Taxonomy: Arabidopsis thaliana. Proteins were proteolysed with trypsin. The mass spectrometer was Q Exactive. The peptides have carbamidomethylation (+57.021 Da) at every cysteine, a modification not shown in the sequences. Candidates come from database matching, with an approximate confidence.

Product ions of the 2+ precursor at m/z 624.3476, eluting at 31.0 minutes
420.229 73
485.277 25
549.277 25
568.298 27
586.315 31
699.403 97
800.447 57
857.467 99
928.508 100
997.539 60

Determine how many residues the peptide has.
Number of residues: 12.

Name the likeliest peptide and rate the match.
KQDITITGASTL (99%)

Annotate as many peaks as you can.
[(420.23, "b8-H2O++"), (485.28, "b4"), (549.28, "y6"), (568.30, "b5-H2O"), (586.32, "b5"), (699.40, "b6"), (800.45, "b7"), (857.47, "b8"), (928.51, "b9"), (997.54, "b10-H2O")]

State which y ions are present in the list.
y6.

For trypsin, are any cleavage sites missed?
n = 1; after K1.

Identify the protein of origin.
Heat shock 70 kDa protein 7, chloroplastic (HSP70-7, Q9LTX9), residues 567 to 578 (shared; other genes: 4).